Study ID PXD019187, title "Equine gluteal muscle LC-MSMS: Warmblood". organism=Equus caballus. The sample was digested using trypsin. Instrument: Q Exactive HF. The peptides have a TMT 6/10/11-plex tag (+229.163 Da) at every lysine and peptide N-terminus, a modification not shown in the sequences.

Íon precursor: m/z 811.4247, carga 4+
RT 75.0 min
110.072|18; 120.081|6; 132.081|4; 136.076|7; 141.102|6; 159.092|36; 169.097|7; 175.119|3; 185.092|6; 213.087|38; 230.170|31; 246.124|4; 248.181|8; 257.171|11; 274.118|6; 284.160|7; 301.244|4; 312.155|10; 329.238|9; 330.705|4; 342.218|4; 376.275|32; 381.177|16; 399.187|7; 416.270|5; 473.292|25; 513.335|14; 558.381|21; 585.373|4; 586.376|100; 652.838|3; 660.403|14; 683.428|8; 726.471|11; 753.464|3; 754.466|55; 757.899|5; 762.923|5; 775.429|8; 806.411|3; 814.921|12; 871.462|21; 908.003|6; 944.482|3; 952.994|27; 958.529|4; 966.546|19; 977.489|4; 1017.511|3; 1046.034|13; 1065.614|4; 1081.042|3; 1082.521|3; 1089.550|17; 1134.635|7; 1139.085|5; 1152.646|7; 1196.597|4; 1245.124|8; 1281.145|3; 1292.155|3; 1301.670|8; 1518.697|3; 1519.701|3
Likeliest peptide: VSGLPAPDVSWYLNGRPVQSDDFHK
Certainty: confident, 99%
Other contenders: none
Elemental formula: C142[13C]8H226N36[15N]2O42 | Precursor error: -7.1 ppm | Cleavages seen: 20 of 24 | Measured neutral mass: 3241.670 Da
Marked peaks:
376.275: y1 +K
513.335: y2 +H
257.171: y2++
660.403: y3 +F
330.705: y3++
775.429: y4 +D
977.489: y6 +SD
1301.670: y9 +PVQ
757.899: y11++ +GR
814.921: y12++ +N
871.462: y13++ +L
952.994: y14++ +Y
1046.034: y15++ +W
1089.550: y16++ +S
1139.085: y17++ +V
1196.597: y18++ +D
1245.124: y19++ +P
329.238: b1 +V
416.270: b2 +S
473.292: b3 +G
586.376: b4 +L
683.428: b5 +P
754.466: b6 +A
966.546: b8 +PD
1065.614: b9 +V
1152.646: b10 +S
1292.155: b22++
806.411: y12-NH3++
944.482: y14-NH3++
1081.042: y16-NH3++
1134.635: b10-H2O
301.244: a1
558.381: a4
726.471: a6
141.102: internal-PA-CO
169.097: internal-PA
185.092: internal-PD-CO
213.087: internal-PD
246.124: internal-SW-CO
274.118: internal-SW
312.155: internal-PDV
381.177: internal-PAPD
399.187: internal-PDVS
110.072: immonium H
120.081: immonium F
136.076: immonium Y
159.092: immonium W
230.170: intact tag